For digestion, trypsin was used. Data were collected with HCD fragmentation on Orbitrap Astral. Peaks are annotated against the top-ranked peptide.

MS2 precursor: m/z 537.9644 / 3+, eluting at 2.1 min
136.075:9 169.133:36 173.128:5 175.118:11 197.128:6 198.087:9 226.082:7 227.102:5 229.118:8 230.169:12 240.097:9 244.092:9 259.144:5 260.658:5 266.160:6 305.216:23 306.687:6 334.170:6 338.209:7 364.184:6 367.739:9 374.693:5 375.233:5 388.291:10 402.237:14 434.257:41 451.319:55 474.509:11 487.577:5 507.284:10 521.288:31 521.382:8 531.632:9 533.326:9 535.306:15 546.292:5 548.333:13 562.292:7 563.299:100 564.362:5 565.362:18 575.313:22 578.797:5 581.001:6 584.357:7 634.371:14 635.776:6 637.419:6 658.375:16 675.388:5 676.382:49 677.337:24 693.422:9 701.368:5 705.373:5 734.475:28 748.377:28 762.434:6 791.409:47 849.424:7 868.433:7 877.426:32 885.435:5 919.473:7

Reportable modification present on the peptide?
Yes. To report: a TMTpro tag on the N-terminus and a TMTpro tag on K8.

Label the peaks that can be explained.
451.319 -> y1 +K(tmtpro), 565.362 -> y2 +N, 693.422 -> y3 +Q, 434.257 -> b1 +(tmtpro)-E, 563.299 -> b2 +E, 676.382 -> b3 +L, 791.409 -> b4 +D, 919.473 -> b5 +Q, 548.333 -> y2-NH3, 658.375 -> b3-H2O, 535.306 -> a2, 229.118 -> int LD, 244.092 -> int DQ, 305.216 -> tag ion

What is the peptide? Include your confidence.
(tmtpro)-EELDQQNK(tmtpro)
How sure: firm, 99%

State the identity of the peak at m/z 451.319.
m/z: 451.319 | Ion: y1 | Description: the last residue (K), charge 1+